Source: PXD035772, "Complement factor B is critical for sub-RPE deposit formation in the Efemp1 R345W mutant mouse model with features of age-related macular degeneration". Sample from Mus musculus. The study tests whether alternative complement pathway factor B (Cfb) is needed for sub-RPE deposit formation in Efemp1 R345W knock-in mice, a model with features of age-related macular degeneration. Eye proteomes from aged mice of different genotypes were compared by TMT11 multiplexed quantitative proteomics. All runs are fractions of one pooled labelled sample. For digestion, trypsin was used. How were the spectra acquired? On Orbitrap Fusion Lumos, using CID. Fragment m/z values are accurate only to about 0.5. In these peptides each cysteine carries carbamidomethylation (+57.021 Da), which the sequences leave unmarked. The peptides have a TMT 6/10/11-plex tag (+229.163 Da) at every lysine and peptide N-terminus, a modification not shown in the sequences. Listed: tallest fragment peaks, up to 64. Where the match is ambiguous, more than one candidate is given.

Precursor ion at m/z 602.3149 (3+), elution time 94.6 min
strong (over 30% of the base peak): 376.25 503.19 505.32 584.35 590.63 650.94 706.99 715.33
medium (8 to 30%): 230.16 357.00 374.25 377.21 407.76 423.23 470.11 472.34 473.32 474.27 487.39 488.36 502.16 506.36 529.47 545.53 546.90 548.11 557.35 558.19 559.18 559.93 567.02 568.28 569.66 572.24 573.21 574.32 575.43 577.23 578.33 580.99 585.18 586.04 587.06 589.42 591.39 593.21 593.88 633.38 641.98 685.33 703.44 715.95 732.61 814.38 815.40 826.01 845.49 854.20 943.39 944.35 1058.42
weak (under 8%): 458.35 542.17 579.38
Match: DLNLEEDNQEK
Probability: 0.99
Modifications: only the fixed ones
Monoisotopic mass: 1803.9256 Da
Share of listed intensity explained: 39%
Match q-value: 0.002
Source protein: Interferon-activable protein 205-A (Ifi205a, Q8CGE8)
Taxon: Mus musculus
Observed mass: 1803.923 Da
Residues the ladder does not order: D1-L2
Peak annotations:
mz,ion
376.25,y1
505.32,y2
633.38,y3
374.25,y4^2
458.35,b2
572.24,b3
685.33,b4
814.38,b5
407.76,b5^2
943.39,b6
472.34,b6^2
1058.42,b7
650.94,b9^2
715.33,b10^2
377.21,y1+i
506.36,y2+i
815.40,b5+i
944.35,b6+i